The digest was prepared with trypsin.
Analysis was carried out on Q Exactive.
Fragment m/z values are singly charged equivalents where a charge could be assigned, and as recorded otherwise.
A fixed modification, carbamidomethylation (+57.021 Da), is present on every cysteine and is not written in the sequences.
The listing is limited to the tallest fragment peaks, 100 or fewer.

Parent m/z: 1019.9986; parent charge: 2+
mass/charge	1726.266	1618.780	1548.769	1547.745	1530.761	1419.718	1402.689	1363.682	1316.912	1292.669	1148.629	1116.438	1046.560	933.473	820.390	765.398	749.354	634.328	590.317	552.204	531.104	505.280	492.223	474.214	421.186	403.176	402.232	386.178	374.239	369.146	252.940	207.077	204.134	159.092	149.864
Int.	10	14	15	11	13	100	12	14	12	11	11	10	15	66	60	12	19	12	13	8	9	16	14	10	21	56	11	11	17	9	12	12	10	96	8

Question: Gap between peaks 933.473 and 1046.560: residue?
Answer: The residue mass of leucine or isoleucine (L/I) is 113.084, which matches the gap of 113.087.

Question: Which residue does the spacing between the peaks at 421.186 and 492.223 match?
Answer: Delta = 71.037; match: alanine (A) (residue mass 71.037).

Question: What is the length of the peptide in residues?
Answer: The peptide has 19 residues.

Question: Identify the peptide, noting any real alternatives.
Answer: FSWAQGTNTILADEMGLGK
Assignment confidence: 0.99

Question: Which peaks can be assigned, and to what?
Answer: 159.09 -> Imm-W, 204.13 -> y2, 374.24 -> y4, 403.18 -> b3-H2O, 421.19 -> b3, 474.21 -> b4-H2O, 492.22 -> b4, 505.28 -> y5, 634.33 -> y6, 749.35 -> y7, 765.40 -> y15-H2O 2+, 820.39 -> y8, 933.47 -> y9, 1046.56 -> y10, 1402.69 -> y14-NH3, 1419.72 -> y14, 1530.76 -> y15-NH3, 1547.75 -> y15, 1618.78 -> y16

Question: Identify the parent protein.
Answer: DNA helicase (NEMVEDRAFT_v1g229706, A7S9J4), residues 271 to 289; number of other genes with the same peptide: 1.

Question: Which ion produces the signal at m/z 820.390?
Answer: m/z 820.390 is labelled y8, which refers to the last 8 residues (ADEMGLGK), charge 1+.

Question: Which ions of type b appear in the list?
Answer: b3 and b4.

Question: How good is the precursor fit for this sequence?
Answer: That is an error of -0.2 ppm, since the calculated m/z is 1019.9988.